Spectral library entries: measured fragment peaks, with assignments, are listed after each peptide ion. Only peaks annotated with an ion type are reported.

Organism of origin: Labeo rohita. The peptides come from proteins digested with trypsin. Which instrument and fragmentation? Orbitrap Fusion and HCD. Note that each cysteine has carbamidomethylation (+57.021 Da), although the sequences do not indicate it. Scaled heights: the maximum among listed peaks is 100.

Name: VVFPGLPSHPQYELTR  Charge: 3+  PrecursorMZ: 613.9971
<peaks>
ion 110.070: 19.0 = Imm-H
ion 120.080: 80.2 = Imm-F
ion 136.074: 26.1 = Imm-Y
ion 155.080: 29.1 = internal PG
ion 171.148: 89.0 = a2
ion 175.117: 20.3 = y1
ion 199.142: 78.1 = b2
ion 268.163: 22.8 = internal PGL
ion 302.147: 14.7 = internal FPG
ion 346.210: 8.8 = b3
ion 453.735: 26.9 = y7++
ion 498.925: 56.8 = y13+++
ion 547.950: 11.6 = y14+++
ion 589.306: 17.8 = internal PGLPSH
ion 670.846: 16.2 = y11++
ion 681.351: 10.7 = y5
ion 699.355: 43.7 = y12++
ion 739.368: 9.0 = y13-NH3++
ion 747.881: 95.9 = y13++
ion 748.384: 100.0 = y13++ 13C
ion 821.412: 32.5 = y14++
ion 906.458: 88.3 = y7
ion 1043.513: 9.1 = y8
ion 1227.597: 46.3 = y10
</peaks>
Probability correct: 0.99

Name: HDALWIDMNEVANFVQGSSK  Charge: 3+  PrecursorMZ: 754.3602
<peaks>
ion 102.054: 13.3 = Imm-E
ion 104.052: 19.8 = Imm-M
ion 110.070: 16.9 = Imm-H
ion 120.080: 26.1 = Imm-F
ion 129.101: 15.4 = y1-H2O
ion 186.086: 14.3 = internal AN
ion 201.122: 14.3 = internal ID-CO
ion 229.116: 17.2 = internal ID
ion 234.143: 14.0 = y2
ion 244.092: 26.3 = internal NE
ion 253.092: 26.6 = b2
ion 324.130: 14.7 = b3
ion 378.195: 30.8 = y4
ion 437.212: 39.0 = b4
ion 489.231: 15.0 = y5-NH3
ion 506.252: 30.6 = y5
ion 574.287: 15.8 = y11-H2O++
ion 595.292: 14.2 = a5
ion 605.320: 28.5 = y6
ion 613.266: 29.4 = b10++
ion 623.289: 56.6 = b5
ion 736.372: 52.2 = b6
ion 752.386: 17.3 = y7
ion 851.399: 74.9 = b7
ion 866.426: 42.6 = y8
ion 920.443: 17.2 = y9-NH3
ion 937.462: 100.0 = y9
ion 982.436: 20.1 = b8
ion 1036.525: 43.0 = y10
ion 1096.487: 22.1 = b9
ion 1225.516: 32.7 = b10
</peaks>
Probability correct: 0.99

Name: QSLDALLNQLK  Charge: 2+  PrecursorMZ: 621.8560
<peaks>
ion 129.101: 73.1 = y1-H2O
ion 147.112: 93.7 = y1
ion 198.085: 32.0 = b2-H2O
ion 216.096: 31.0 = b2
ion 427.180: 71.9 = b4-NH3
ion 498.214: 38.5 = b5-NH3
ion 502.294: 54.3 = y4
ion 612.845: 100.0 = precursor-H2O++
ion 615.377: 82.1 = y5
ion 728.461: 63.3 = y6
ion 799.496: 78.0 = y7
ion 914.521: 85.5 = y8
ion 1027.607: 53.2 = y9
ion 1114.634: 32.6 = y10
</peaks>
Probability correct: 0.99